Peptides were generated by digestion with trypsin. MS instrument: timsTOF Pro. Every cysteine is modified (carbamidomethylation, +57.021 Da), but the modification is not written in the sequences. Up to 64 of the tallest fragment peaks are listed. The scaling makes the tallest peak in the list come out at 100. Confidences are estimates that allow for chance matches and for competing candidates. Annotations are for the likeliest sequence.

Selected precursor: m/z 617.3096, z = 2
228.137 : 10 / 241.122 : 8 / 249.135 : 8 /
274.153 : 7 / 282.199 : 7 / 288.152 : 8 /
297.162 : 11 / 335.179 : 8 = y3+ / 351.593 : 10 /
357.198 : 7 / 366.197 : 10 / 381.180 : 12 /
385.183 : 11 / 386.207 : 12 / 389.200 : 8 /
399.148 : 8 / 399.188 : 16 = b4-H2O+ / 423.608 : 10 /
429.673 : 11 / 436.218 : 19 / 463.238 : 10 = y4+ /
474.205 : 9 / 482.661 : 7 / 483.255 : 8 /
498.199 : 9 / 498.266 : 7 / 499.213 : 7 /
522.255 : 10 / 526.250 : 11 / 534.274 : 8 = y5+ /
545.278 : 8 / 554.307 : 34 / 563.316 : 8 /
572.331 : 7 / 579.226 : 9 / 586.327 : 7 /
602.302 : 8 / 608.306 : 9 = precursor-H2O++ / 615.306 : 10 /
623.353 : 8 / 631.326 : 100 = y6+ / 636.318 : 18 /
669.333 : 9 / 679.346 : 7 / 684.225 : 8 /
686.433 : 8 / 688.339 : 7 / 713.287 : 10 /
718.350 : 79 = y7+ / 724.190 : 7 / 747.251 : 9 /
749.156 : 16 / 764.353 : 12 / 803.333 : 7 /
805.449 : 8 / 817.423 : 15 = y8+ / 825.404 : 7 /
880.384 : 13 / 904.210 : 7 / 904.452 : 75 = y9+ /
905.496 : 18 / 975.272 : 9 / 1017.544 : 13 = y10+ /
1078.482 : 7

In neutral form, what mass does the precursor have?
It is 1232.605 Da, since (m/z − 1.00728) × 2 gives that value.

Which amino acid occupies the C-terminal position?
Lysine (K)

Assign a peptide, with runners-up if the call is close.
ESISVSPAQMGK (0.99)